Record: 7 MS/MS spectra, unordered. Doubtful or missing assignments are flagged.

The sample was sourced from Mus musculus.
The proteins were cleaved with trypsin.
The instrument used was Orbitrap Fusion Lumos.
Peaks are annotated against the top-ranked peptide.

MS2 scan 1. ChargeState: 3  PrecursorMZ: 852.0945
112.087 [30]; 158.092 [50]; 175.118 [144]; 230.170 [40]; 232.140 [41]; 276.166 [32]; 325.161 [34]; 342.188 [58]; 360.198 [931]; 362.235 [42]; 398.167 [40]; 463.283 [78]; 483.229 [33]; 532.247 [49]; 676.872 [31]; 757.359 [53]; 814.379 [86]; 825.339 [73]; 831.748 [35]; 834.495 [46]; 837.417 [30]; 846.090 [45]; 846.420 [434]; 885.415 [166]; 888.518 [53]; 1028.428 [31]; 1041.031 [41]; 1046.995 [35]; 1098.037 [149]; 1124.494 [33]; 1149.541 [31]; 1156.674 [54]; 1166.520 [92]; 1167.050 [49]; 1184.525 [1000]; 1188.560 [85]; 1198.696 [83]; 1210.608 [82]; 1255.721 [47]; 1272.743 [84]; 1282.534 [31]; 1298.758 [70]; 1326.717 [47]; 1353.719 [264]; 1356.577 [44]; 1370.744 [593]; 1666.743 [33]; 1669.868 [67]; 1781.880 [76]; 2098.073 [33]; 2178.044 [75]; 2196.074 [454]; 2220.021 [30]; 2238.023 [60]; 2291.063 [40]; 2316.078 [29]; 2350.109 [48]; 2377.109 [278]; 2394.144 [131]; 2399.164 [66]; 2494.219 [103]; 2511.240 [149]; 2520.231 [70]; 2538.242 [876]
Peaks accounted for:
| m/z | ion |
|---|---|
| 175.12 | y1 +R |
| 232.14 | y2 +G |
| 360.20 | y3 +Q |
| 532.25 | y5 +GD |
| 757.36 | y7 +PQ |
| 814.38 | y8 +G |
| 885.42 | y9 +A |
| 1184.53 | y12 +P[Oxidation]GE |
| 1356.58 | y14 +GD |
| 1666.74 | y17 +GPR |
| 362.24 | b1 +[TMTpro]-G |
| 463.28 | b2 +T |
| 888.52 | b6 |
| 1198.70 | b9 +GPR |
| 1255.72 | b10 +G |
| 1370.74 | b11 +D |
| 1669.87 | b14 +P[Oxidation]GE |
| 1098.04 | b20²⁺ |
| 158.09 | y1-NH3 |
| 342.19 | y3-H2O |
| 1166.52 | y12-H2O |
| 1282.53 | y13-NH3 |
| 1353.72 | b11-NH3 |
| 676.87 | b11-H2O²⁺ |
| 2178.04 | b20-NH3 |
| 846.09 | precursor-H2O³⁺ |
| 846.42 | precursor-NH3³⁺ |
| 398.17 | PQGD internal |
| 112.09 | R-NH3 immonium |
Candidate sequences:
#1 [TMTpro]-GTP[Oxidation]GVRGPRGDP[Oxidation]GEAGPQGDQGR: 70%

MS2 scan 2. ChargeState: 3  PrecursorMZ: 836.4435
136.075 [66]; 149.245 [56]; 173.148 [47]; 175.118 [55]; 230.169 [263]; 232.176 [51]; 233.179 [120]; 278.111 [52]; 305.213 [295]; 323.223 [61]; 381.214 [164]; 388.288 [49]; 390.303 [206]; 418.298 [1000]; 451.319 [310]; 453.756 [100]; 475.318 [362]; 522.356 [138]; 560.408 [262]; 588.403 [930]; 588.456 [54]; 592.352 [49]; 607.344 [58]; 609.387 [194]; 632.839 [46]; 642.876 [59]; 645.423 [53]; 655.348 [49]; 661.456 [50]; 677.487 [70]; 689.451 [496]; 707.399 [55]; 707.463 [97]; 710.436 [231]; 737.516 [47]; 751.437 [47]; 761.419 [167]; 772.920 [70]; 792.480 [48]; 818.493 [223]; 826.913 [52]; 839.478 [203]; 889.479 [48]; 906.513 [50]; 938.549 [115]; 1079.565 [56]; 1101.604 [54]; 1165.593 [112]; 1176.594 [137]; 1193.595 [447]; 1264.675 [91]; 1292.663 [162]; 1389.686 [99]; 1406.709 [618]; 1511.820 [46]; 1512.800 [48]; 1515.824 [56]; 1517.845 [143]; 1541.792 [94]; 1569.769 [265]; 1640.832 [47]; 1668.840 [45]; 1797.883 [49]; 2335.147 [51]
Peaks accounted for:
| m/z | ion |
|---|---|
| 451.32 | y1 +K[TMTpro] |
| 522.36 | y2 +A |
| 609.39 | y3 +S |
| 710.44 | y4 +T |
| 839.48 | y5 +E |
| 938.55 | y6 +V |
| 1101.60 | y7 +Y |
| 761.42 | b4 |
| 381.21 | b4²⁺ |
| 889.48 | b5 +Q |
| 1193.60 | b7 +W[Trp->Kynurenin]N |
| 1292.66 | b8 +V |
| 1406.71 | b9 +N |
| 1569.77 | b10 +Y |
| 1668.84 | b11 +V |
| 1797.88 | b12 +E |
| 1389.69 | b9-NH3 |
| 1165.59 | a7 |
| 1264.68 | a8 |
| 136.08 | Y immonium |
| 305.21 | tag ion |
Candidate sequences:
#1 [TMTpro]-NRADQW[Trp->Kynurenin]NVNYVETSAK[TMTpro]: 90%
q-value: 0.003
Taxon: Mus musculus

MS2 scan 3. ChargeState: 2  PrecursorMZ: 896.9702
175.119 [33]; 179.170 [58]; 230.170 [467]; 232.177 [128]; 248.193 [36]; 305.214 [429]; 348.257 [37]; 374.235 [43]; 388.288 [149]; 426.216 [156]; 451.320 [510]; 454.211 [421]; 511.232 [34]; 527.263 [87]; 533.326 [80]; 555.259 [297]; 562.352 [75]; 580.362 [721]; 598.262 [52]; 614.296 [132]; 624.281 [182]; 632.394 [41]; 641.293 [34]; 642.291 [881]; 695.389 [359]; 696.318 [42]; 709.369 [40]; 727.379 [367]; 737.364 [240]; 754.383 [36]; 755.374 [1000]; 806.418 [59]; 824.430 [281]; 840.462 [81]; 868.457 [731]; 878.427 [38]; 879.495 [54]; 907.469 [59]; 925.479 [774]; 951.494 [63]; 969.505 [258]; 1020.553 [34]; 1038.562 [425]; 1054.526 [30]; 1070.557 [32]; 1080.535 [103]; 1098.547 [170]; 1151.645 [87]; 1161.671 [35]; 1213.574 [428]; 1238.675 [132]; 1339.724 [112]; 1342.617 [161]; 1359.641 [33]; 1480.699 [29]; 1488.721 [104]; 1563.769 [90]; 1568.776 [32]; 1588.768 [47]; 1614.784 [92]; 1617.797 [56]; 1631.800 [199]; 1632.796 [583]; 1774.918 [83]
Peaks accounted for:
| m/z | ion |
|---|---|
| 451.32 | y1 +K[+304.2071] |
| 580.36 | y2 +E |
| 695.39 | y3 +D |
| 824.43 | y4 +E |
| 925.48 | y5 +T |
| 1038.56 | y6 +I |
| 1151.65 | y7 +I |
| 1238.68 | y8 +S |
| 1339.72 | y9 +T |
| 454.21 | b1 +[+304.2071]-C[+45.9877] |
| 555.26 | b2 +T |
| 642.29 | b3 +S |
| 755.37 | b4 +I |
| 868.46 | b5 +I |
| 969.51 | b6 +T |
| 1098.55 | b7 +E |
| 1213.57 | b8 +D |
| 1342.62 | b9 +E |
| 562.35 | y2-H2O |
| 806.42 | y4-H2O |
| 907.47 | y5-H2O |
| 1020.55 | y6-H2O |
| 624.28 | b3-H2O |
| 737.36 | b4-H2O |
| 951.49 | b6-H2O |
| 1080.54 | b7-H2O |
| 426.22 | a1 |
| 527.26 | a2 |
| 614.30 | a3 |
| 727.38 | a4 |
| 840.46 | a5 |
| 1070.56 | a7 |
| 305.21 | tag ion |
Candidate sequences:
#1 [+304.2071]-C[+45.9877]TSIITEDEK[+304.2071]: 90%
Taxon: Mus musculus

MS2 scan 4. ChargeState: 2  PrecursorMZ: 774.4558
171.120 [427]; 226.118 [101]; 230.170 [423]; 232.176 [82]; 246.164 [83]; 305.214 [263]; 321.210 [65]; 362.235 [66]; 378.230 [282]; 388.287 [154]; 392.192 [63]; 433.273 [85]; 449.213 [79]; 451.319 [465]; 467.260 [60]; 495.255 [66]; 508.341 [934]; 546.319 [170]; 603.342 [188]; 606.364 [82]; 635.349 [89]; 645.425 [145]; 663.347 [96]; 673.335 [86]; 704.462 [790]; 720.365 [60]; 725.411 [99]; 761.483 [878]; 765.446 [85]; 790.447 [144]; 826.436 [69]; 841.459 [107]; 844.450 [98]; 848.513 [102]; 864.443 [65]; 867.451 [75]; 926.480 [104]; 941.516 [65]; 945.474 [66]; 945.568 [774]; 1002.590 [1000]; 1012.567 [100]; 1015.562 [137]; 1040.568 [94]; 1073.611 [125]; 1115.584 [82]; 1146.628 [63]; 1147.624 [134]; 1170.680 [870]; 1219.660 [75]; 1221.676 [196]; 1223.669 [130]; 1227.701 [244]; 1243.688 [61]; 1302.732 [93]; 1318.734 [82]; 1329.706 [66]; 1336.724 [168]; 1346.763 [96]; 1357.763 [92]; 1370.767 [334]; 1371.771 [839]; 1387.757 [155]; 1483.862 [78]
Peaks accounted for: no ion series assigned
Candidate sequences: no peptide assigned

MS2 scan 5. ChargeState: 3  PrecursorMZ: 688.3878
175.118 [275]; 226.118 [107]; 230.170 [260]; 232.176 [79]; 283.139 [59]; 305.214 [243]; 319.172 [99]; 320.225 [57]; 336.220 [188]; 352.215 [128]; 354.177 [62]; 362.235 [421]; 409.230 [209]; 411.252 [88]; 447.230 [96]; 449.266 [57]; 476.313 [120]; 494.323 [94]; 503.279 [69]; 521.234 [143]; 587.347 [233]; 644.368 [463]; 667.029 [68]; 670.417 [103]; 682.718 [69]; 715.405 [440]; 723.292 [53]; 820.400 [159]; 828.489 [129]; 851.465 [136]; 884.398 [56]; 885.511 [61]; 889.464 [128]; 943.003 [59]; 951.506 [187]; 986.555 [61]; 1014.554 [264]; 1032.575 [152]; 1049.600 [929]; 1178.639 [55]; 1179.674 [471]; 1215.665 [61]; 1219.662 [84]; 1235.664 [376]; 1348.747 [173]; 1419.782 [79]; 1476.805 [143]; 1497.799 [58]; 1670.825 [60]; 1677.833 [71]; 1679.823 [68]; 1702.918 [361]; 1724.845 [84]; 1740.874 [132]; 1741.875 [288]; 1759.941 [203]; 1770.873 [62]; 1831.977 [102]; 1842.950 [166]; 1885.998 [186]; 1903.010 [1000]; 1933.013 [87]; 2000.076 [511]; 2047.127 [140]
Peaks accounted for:
| m/z | ion |
|---|---|
| 175.12 | y1 +R |
| 319.17 | y3 +GS |
| 447.23 | y4 +Q |
| 1049.60 | y7 +P[Oxidation]GK[TMTpro] |
| 1178.64 | y8 +E |
| 1235.66 | y9 +G |
| 1348.75 | y10 +L |
| 1419.78 | y11 +A |
| 1476.81 | y12 +G |
| 851.47 | y14²⁺ +PQ |
| 362.24 | b1 +[TMTpro]-G |
| 587.35 | b3 +PQ |
| 644.37 | b4 +G |
| 715.41 | b5 +A |
| 828.49 | b6 +L |
| 885.51 | b7 +G |
| 1014.55 | b8 +E |
| 1032.58 | y7-NH3 |
| 986.56 | a8 |
| 682.72 | precursor-NH3³⁺ |
| 283.14 | PQG internal |
| 354.18 | PQGA internal |
| 305.21 | tag ion |
Candidate sequences:
#1 [TMTpro]-GPQGALGEP[Oxidation]GK[TMTpro]QGSR: 75%

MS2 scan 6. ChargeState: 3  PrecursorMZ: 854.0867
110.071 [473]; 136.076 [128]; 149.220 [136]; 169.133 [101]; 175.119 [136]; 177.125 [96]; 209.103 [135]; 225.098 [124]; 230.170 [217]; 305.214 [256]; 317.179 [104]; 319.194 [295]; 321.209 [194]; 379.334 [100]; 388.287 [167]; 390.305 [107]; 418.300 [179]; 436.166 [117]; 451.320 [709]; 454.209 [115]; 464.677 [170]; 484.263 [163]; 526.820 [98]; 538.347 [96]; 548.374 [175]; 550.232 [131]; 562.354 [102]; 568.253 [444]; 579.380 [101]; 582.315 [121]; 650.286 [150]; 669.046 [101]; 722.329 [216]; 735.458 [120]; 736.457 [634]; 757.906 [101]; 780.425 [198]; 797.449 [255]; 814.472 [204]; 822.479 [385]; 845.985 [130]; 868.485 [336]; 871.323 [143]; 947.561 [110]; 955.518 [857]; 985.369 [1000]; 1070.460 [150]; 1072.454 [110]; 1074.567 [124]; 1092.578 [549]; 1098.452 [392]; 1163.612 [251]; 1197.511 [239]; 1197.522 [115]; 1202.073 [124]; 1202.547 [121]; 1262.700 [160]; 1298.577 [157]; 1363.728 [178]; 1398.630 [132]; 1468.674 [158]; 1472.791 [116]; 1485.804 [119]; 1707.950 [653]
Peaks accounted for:
| m/z | ion |
|---|---|
| 451.32 | y1 +K[+304.2071] |
| 579.38 | y2 +Q |
| 797.45 | y3 +W[+31.9898] |
| 868.49 | y4 +A |
| 955.52 | y5 +S |
| 1092.58 | y6 +H |
| 1163.61 | y7 +A |
| 582.32 | y7²⁺ |
| 1363.73 | y9 +TV |
| 454.21 | b1 +[+304.2071]-C[+45.9877] |
| 568.25 | b3 +GG |
| 722.33 | b5 +PG |
| 871.32 | b6 +C[+45.9877] |
| 985.37 | b8 +GG |
| 1098.45 | b9 +L |
| 1197.52 | b10 +V |
| 1298.58 | b11 +T |
| 1468.67 | b13 +VA |
| 562.35 | y2-NH3 |
| 780.43 | y3-NH3 |
| 1074.57 | y6-H2O |
| 1070.46 | a9 |
| 209.10 | AH internal |
| 225.10 | HS internal |
| 110.07 | H immonium |
| 305.21 | tag ion |
Candidate sequences:
#1 [+304.2071]-C[+45.9877]GGPGC[+45.9877]GGLVTVAHSAW[+31.9898]QK[+304.2071]: 40%

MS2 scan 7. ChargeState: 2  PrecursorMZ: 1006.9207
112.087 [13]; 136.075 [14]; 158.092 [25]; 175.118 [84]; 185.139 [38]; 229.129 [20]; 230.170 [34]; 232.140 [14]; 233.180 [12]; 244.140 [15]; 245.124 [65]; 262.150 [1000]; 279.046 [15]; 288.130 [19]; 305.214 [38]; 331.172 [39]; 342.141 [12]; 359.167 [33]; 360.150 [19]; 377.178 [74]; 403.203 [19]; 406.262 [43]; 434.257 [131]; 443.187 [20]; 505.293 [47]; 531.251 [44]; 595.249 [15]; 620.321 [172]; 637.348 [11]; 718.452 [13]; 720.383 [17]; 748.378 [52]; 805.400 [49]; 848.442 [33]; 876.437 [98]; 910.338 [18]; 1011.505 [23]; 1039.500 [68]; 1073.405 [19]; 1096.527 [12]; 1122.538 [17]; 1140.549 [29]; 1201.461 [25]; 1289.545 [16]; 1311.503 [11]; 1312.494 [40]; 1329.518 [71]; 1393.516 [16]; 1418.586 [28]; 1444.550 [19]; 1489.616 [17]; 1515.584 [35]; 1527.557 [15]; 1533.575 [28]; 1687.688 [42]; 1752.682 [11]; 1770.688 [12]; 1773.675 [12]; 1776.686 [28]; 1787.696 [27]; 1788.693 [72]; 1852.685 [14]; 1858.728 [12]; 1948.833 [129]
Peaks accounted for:
| m/z | ion |
|---|---|
| 175.12 | y1 +R |
| 262.15 | y2 +S |
| 377.18 | y3 +N[+0.9840] |
| 595.25 | y5 +AM[+15.9949] |
| 1393.52 | y12 |
| 434.26 | b1 +[+304.2071]-E |
| 505.29 | b2 +A |
| 620.32 | b3 +D |
| 748.38 | b4 +Q |
| 805.40 | b5 +G |
| 876.44 | b6 +A |
| 1039.50 | b7 +Y |
| 1140.55 | b8 +T |
| 1289.55 | b9 +C[+45.9877] |
| 1418.59 | b10 +E |
| 1489.62 | b11 +A |
| 158.09 | y1-NH3 |
| 244.14 | y2-H2O |
| 245.12 | y2-NH3 |
| 359.17 | y3-H2O |
| 360.15 | y3-NH3 |
| 531.25 | y5-CH4SO |
| 910.34 | y8-CH4SO |
| 1073.41 | y9-CH4SO |
| 1201.46 | y11-CH4SO |
| 1329.52 | y12-CH4SO |
| 1444.55 | y13-CH4SO |
| 1515.58 | y14-CH4SO |
| 1122.54 | b8-H2O |
| 1687.69 | b13-CH4SO |
| 406.26 | a1 |
| 720.38 | a4 |
| 848.44 | a6 |
| 1011.51 | a7 |
| 279.05 | C[+45.9877]E internal |
| 112.09 | R-NH3 immonium |
| 136.08 | Y immonium |
| 305.21 | tag ion |
Candidate sequences:
#1 [+304.2071]-EADQGAYTC[+45.9877]EAM[+15.9949]N[+0.9840]SR: 90%
Taxon: Mus musculus